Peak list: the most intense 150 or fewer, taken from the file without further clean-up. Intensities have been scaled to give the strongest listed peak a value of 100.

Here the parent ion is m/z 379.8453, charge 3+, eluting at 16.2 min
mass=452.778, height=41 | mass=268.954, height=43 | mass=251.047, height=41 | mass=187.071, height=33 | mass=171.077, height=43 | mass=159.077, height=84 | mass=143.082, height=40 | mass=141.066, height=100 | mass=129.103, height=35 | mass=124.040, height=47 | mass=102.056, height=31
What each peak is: 171.077 = b2-H2O
Assignment: TSQQNVYNPS
ID confidence: low
Also possible: none
Measured neutral mass: 1136.514 Da

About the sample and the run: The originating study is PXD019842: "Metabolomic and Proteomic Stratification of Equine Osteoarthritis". The analysed material came from Equus caballus. Sample conditions: material: synovial fluid; extract: ProteoMiner depleted. Digestion was done with trypsin. Source instrument: Q Exactive.